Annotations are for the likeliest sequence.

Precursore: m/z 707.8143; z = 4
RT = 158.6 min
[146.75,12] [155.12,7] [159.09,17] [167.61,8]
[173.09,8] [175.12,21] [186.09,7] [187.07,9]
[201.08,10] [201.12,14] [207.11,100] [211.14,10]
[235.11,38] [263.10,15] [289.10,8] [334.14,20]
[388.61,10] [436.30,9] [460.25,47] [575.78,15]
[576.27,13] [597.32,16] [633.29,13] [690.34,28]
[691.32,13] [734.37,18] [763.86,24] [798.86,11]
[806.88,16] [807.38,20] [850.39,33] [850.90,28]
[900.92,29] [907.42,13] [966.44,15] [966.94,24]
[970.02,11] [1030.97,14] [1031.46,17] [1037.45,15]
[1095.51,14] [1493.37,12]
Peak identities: y1 = 175.12 | y4 = 460.25 | y5 = 597.32 | y6 = 734.37 | y9 = 1037.45 | y10 2+ = 575.78 | y11 2+ = 633.29 | y14 2+ = 806.88 | y15 2+ = 850.39 | y16 2+ = 900.92 | y17 2+ = 966.44 | y18 2+ = 1030.97 | b2 = 235.11 | a2 = 207.11 | int(DA) = 187.07 | int(SL) = 201.12 | int(FD) = 263.10 | int(FDA) = 334.14 | y14 2+ isotope = 807.38 | y17 2+ isotope = 966.94
Hits: {"SFFDAAEEMTSSLFDIMGDHHPSTR": "99%"}
Elemental formula: C122H178N32O42S2 | Share of listed intensity explained: 63% | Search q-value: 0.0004 | Precursor neutral mass: 2827.228 Da | Order not shown by the fragments: S1-F2, F3-E7, S12-F14, M17-D19, P22-T24

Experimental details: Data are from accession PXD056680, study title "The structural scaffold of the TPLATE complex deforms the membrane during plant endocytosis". Sample source (organism): Arabidopsis thaliana. Purified TPLATE complex crosslinked with DSSO in solution, reduced, alkylated, Trypsin/LysC digested; nanoLC on 50 cm μPAC C18 column, Orbitrap Fusion Lumos data-dependent acquisition with stepped HCD. Protein cleavage by trypsin.